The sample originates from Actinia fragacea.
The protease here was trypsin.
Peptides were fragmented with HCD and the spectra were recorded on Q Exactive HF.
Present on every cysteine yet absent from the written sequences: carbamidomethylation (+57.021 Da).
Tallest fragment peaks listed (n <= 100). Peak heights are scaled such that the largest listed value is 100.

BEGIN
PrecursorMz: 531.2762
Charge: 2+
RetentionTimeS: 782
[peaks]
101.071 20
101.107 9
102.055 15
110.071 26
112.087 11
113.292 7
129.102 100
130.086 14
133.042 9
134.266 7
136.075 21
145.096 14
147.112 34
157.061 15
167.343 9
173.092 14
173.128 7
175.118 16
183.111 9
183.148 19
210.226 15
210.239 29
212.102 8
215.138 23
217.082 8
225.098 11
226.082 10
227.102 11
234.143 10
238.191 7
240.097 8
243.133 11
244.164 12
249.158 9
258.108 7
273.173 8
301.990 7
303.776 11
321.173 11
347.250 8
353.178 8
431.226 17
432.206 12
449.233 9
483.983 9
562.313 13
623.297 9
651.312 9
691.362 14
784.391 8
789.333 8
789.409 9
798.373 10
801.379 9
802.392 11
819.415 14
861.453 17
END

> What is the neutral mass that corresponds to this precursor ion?
1060.538 Da = 2 × (m/z − 1.00728).

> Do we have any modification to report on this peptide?
No, none.

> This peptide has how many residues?
9 residues long.

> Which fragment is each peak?
147.11: y1; 234.14: y2; 321.17: y3; 449.23: y4; 562.31: y5; 691.36: y6; 819.42: y7; 243.13: b2; 129.10: y1-18; 130.09: y1-17; 431.23: y4-18; 432.21: y4-17; 802.39: y7-17; 353.18: b3-18; 215.14: a2; 101.07: immonium Q; 101.11: immonium K; 102.06: immonium E

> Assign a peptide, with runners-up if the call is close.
{"LEQEIQSSK": "high, 99%"}

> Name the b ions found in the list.
b2.